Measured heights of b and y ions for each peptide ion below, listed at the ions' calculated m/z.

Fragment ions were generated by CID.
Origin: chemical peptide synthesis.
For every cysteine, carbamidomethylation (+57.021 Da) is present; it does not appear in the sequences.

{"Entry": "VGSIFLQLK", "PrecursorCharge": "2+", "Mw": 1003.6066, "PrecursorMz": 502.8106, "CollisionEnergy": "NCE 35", "peaks": {"147.113": [1, "y(1)"], "157.097": [5, "b(2)"], "244.129": [8, "b(3)"], "260.197": [13, "y(2)"], "324.708": [2, "y(5)^2"], "357.213": [11, "b(4)"], "388.255": [16, "y(3)"], "424.766": [10, "y(7)^2"], "453.276": [2, "y(8)^2"], "617.366": [6, "b(6)"], "648.408": [100, "y(5)"], "745.424": [12, "b(7)"], "761.492": [16, "y(6)"], "848.524": [32, "y(7)"], "858.508": [7, "b(8)"], "905.545": [19, "y(8)"]}}

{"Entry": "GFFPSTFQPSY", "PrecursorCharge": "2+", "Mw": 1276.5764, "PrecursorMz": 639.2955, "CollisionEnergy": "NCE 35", "peaks": {"269.113": [6, "y(2)"], "352.166": [20, "b(3)"], "366.166": [100, "y(3)"], "449.218": [3, "b(4)"], "494.225": [20, "y(4)"], "536.250": [9, "b(5)"], "742.341": [6, "y(6)"], "784.366": [20, "b(7)"], "829.373": [6, "y(7)"], "912.425": [94, "b(8)"], "926.425": [57, "y(8)"], "1096.510": [11, "b(10)"]}}

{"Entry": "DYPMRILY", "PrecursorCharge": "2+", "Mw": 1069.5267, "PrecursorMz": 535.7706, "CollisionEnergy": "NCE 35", "peaks": {"182.081": [10, "y(1)"], "279.098": [10, "b(2)"], "295.165": [3, "y(2)"], "388.692": [2, "b(6)^2"], "396.725": [100, "y(6)^2"], "408.249": [1, "y(3)"], "445.234": [20, "b(7)^2"], "478.257": [2, "y(7)^2"], "507.191": [3, "b(4)"], "564.350": [1, "y(4)"], "663.292": [2, "b(5)"], "695.391": [1, "y(5)"], "776.376": [6, "b(6)"], "792.444": [35, "y(6)"], "889.460": [24, "b(7)"]}}

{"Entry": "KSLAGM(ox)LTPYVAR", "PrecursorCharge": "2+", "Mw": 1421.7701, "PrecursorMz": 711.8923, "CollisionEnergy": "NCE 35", "peaks": {"216.134": [2, "b(2)"], "246.156": [6, "y(2)"], "329.218": [5, "b(3)"], "345.224": [5, "y(3)"], "353.698": [1, "y(6)^2"], "400.255": [13, "b(4)"], "457.277": [7, "b(5)"], "458.252": [4, "b(9)^2"], "483.758": [4, "y(8)^2"], "508.288": [5, "y(4)"], "512.268": [3, "y(9)^2"], "539.784": [5, "b(10)^2"], "547.787": [4, "y(10)^2"], "589.318": [4, "b(11)^2"], "604.312": [13, "b(6)"], "605.341": [100, "y(5)"], "647.845": [14, "y(12)^2"], "706.388": [29, "y(6)"], "717.396": [1, "b(7)"], "818.444": [24, "b(8)"], "819.472": [59, "y(7)"], "966.508": [15, "y(8)"], "1023.529": [66, "y(9)"], "1078.560": [5, "b(10)"], "1094.566": [39, "y(10)"], "1177.629": [7, "b(11)"], "1207.650": [15, "y(11)"], "1248.666": [9, "b(12)"], "1294.682": [28, "y(12)"]}}

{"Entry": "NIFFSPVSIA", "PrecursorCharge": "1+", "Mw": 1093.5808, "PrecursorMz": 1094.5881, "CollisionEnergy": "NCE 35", "peaks": {"486.292": [31, "y(5)"], "522.271": [2, "b(4)"], "573.324": [22, "y(6)"], "609.303": [11, "b(5)"], "706.356": [2, "b(6)"], "720.393": [7, "y(7)"], "805.424": [24, "b(7)"], "867.461": [18, "y(8)"], "892.456": [14, "b(8)"], "980.545": [2, "y(9)"], "1005.540": [100, "b(9)"]}}

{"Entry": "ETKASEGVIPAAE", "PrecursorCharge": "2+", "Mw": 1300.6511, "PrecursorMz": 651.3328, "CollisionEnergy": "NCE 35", "peaks": {"219.098": [5, "y(2)"], "290.135": [1, "y(3)"], "387.187": [100, "y(4)"], "401.701": [6, "b(8)^2"], "500.271": [46, "y(5)"], "517.262": [2, "b(5)"], "536.288": [1, "y(11)^2"], "542.288": [3, "b(11)^2"], "577.806": [27, "b(12)^2"], "599.340": [1, "y(6)"], "785.404": [8, "y(8)"], "802.394": [28, "b(8)"], "915.478": [98, "b(9)"], "943.473": [2, "y(10)"], "1071.568": [2, "y(11)"], "1083.568": [6, "b(11)"], "1154.605": [3, "b(12)"]}}

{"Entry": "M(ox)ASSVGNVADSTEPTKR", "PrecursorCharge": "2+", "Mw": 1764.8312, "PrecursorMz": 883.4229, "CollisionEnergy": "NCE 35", "peaks": {"306.112": [3, "b(3)"], "393.144": [2, "b(4)"], "404.262": [1, "y(3)"], "467.235": [2, "y(8)^2"], "492.212": [2, "b(5)"], "501.314": [55, "y(4)"], "502.754": [7, "y(9)^2"], "552.288": [2, "y(10)^2"], "630.357": [13, "y(5)"], "637.820": [11, "y(12)^2"], "663.277": [5, "b(7)"], "687.355": [9, "y(13)^2"], "730.871": [10, "y(14)^2"], "731.405": [18, "y(6)"], "762.345": [12, "b(8)"], "774.387": [35, "y(15)^2"], "809.905": [6, "y(16)^2"], "818.437": [100, "y(7)"], "833.382": [14, "b(9)"], "933.464": [34, "y(8)"], "948.409": [29, "b(10)"], "1004.501": [65, "y(9)"], "1035.441": [2, "b(11)"], "1103.569": [21, "y(10)"], "1136.489": [2, "b(12)"], "1217.612": [14, "y(11)"], "1265.531": [9, "b(13)"], "1274.634": [70, "y(12)"], "1373.702": [8, "y(13)"], "1460.734": [8, "y(14)"], "1547.766": [6, "y(15)"], "1591.727": [5, "b(16)"]}}

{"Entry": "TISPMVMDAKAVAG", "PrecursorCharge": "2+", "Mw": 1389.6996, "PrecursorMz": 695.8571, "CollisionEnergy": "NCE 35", "peaks": {"215.139": [5, "b(2)"], "302.171": [12, "b(3)"], "316.174": [2, "y(7)^2"], "317.182": [1, "y(4)"], "381.694": [1, "y(8)^2"], "399.224": [2, "b(4)"], "445.277": [5, "y(5)"], "496.749": [3, "y(10)^2"], "516.314": [10, "y(6)"], "530.264": [5, "b(5)"], "537.770": [2, "b(10)^2"], "545.275": [87, "y(11)^2"], "573.288": [10, "b(11)^2"], "588.791": [100, "y(12)^2"], "622.823": [21, "b(12)^2"], "629.333": [23, "b(6)"], "631.341": [15, "y(7)"], "645.333": [10, "y(13)^2"], "658.341": [35, "b(13)^2"], "760.373": [6, "b(7)"], "762.381": [35, "y(8)"], "861.450": [15, "y(9)"], "875.400": [6, "b(8)"], "946.437": [4, "b(9)"], "992.490": [5, "y(10)"], "1074.532": [5, "b(10)"], "1089.543": [47, "y(11)"], "1145.569": [10, "b(11)"], "1176.575": [48, "y(12)"], "1244.638": [17, "b(12)"]}}